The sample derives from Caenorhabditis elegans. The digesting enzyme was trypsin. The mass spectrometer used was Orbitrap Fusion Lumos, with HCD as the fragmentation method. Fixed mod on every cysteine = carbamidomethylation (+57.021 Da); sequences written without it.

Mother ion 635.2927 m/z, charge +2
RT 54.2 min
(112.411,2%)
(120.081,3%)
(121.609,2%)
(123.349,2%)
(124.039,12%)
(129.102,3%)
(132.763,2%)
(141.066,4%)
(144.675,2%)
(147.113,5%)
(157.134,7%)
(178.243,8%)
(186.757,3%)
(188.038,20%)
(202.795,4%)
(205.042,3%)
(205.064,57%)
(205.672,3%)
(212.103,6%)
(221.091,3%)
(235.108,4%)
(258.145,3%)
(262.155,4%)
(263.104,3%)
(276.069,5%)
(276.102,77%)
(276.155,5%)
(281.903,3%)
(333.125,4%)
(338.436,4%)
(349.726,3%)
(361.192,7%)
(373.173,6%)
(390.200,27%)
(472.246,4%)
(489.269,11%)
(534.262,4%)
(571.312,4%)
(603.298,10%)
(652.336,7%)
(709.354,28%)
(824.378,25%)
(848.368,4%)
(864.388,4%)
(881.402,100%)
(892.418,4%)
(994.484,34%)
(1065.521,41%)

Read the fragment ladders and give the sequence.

With a charge of 2+, the precursor at m/z 635.2927 amounts to 1268.571 Da as a neutral molecule.

y ladder as read from the C-terminus, with water plus a proton (19.018) as the base:
y1 147.113: +128.095 = K
y2 276.155: +129.042 = E
y3 390.200: +114.045 = N
y4 489.269: +99.069 = V
y5 652.336: +163.067 = Y
y6 709.354: +57.018 = G
y7 824.378: +115.024 = perhaps D
y8 881.402: +57.024 = G
y9 994.484: +113.082 = L/I
y10 1065.521: +71.037 = A
MH+ exceeds the last y ion by 204.06, corresponding to a gap that fits G + M(+15.99) (order open)

b ladder as read from the N-terminus, with a proton (1.007) as the base:
b2 205.064: +204.057 = a gap that fits G + M(+15.99) (order open)
b3 276.102: +71.038 = A

Combined: {204.057}ALG{115.024}GYVNEK. These steps give only the mass of each gap. L = Leu or Ile.

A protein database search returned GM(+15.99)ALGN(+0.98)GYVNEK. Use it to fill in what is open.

Gap 204.057 -> GM(+15.99) (204.057)
Gap 115.024 -> N(+0.98) (115.027)
Calculated mass 1268.571 Da; observed 1268.571 Da.

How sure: 99%
Peaks accounted for: 129.10 -> y1-18, 141.07 -> b2-64, 147.11 -> y1, 205.06 -> b2, 212.10 -> b3-64, 221.09 -> int(GY), 258.15 -> y2-18, 276.10 -> b3, 276.16 -> y2, 373.17 -> y3-17, 390.20 -> y3, 472.25 -> y4-17, 489.27 -> y4, 603.30 -> precursor-64^2, 652.34 -> y5, 709.35 -> y6, 824.38 -> y7, 881.40 -> y8, 994.48 -> y9, 1065.52 -> y10